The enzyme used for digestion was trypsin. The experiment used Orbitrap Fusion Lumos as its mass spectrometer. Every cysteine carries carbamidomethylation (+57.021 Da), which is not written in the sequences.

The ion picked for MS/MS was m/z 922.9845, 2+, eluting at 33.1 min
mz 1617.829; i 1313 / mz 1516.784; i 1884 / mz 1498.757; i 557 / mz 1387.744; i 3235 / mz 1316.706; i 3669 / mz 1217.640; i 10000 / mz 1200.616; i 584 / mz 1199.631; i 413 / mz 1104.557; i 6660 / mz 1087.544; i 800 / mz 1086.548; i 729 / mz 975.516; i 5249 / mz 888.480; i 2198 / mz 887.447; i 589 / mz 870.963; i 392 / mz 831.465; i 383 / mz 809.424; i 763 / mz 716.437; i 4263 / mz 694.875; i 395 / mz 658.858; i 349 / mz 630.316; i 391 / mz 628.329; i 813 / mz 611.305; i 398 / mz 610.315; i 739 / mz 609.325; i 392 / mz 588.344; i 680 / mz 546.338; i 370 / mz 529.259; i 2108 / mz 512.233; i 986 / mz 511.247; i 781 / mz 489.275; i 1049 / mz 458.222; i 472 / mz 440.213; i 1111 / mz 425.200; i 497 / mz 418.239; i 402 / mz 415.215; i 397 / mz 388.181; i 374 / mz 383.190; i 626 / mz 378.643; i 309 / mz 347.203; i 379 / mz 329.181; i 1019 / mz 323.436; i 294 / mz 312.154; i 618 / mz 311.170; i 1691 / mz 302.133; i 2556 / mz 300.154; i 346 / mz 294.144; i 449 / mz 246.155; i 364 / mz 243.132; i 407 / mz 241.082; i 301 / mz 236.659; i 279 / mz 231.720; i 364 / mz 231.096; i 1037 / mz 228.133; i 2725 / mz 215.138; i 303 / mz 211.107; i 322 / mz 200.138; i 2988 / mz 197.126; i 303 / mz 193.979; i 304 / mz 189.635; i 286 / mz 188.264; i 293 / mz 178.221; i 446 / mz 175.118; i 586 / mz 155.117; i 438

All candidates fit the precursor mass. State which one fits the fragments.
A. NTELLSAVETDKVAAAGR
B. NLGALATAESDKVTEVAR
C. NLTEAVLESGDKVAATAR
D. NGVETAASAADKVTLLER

C fits best. For the b and y ions, the match counts are 4 for A, 5 for B, 25 for C and 1 for D.

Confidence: 99%
Peak identities:
ion	m/z
y1	175.118
y2	246.155
y3	347.203
y4	418.239
y5	489.275
y6	588.344
y7	716.437
y8	831.465
y9	888.480
y10	975.516
y11	1104.557
y12	1217.640
y12^2	609.325
y13	1316.706
y13^2	658.858
y14	1387.744
y15	1516.784
y16	1617.829
y16^2	809.424
b2	228.133
b3	329.181
b4	458.222
b5	529.259
b6	628.329
b15	1498.757
y11-18	1086.548
y11-17	1087.544
y12-18	1199.631
y12-17	1200.616
b2-17	211.107
b3-18	311.170
b3-17	312.154
b4-18	440.213
b5-18	511.247
b5-17	512.233
b6-18	610.315
b6-17	611.305
a2	200.138
int(LT-18)	197.126
int(LT)	215.138
int(TE)	231.096
int(LE)	243.132
int(EAV)	300.154
int(TEA)	302.133
int(SGDK)	388.181
int(LTEA)	415.215